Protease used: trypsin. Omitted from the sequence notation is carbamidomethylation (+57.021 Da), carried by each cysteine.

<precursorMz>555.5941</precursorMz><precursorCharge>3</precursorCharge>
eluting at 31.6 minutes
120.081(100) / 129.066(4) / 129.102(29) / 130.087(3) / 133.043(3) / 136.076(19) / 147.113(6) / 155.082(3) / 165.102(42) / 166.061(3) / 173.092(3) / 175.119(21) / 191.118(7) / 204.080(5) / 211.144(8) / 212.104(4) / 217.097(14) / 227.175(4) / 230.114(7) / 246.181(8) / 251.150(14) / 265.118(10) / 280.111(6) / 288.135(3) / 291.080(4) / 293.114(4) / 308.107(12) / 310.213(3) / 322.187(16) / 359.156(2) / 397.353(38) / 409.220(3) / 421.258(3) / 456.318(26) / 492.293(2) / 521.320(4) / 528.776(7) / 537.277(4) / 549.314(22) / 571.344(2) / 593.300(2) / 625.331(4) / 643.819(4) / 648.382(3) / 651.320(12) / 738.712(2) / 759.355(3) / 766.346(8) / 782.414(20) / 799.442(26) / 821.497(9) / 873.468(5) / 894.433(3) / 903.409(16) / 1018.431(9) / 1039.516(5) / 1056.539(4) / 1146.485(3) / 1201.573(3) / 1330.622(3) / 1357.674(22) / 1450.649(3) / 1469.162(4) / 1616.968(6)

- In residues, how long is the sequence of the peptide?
  13 residues long.

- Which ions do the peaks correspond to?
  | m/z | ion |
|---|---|
| 175.119 | y1 |
| 322.187 | y2 |
| 409.220 | y3 |
| 537.277 | y4 |
| 651.320 | y5 |
| 766.346 | y6 |
| 903.409 | y7 |
| 1018.431 | y8 |
| 1146.485 | y9 |
| 227.175 | b2 |
| 120.081 | immonium F |
| 136.076 | immonium Y |

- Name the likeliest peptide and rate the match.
  IIYEQDHDNQSFR
Certainty: 99%

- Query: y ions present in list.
  y1, y2, y3, y4, y5, y6, y7, y8 and y9.

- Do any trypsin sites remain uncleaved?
  The peptide contains none.